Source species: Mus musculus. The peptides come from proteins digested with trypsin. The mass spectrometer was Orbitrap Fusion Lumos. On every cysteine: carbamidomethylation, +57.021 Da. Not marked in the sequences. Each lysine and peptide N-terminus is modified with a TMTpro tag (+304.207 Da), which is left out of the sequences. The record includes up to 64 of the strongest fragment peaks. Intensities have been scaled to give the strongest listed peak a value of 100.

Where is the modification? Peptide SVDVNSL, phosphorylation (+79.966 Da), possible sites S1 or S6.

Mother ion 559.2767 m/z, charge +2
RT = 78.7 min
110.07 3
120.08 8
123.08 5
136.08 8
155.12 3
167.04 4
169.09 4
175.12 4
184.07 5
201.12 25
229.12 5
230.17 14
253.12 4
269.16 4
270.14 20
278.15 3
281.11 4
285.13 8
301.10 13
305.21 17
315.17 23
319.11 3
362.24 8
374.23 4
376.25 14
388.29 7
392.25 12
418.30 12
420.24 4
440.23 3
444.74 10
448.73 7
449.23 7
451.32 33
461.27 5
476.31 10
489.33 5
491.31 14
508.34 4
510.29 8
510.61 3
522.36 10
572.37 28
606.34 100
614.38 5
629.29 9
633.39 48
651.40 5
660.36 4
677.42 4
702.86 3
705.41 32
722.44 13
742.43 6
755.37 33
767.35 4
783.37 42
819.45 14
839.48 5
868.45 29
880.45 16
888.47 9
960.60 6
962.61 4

Take b2 at 491.31, b3 at 606.34 and b4 at 705.41: this evidence fits S6 and not S1. The site is S6, and the peptide is written SVDVNS(ph)L.

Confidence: confident
What each peak is: 606.34 -> b3; 705.41 -> b4; 201.12 -> y2-H3PO4; 315.17 -> y3-H3PO4; 305.21 -> tag ion; 491.31 -> b2; 819.45 -> b5; 392.25 -> b1; 888.47 -> b6-H3PO4; 510.29 -> p-H3PO4^2; 677.42 -> a4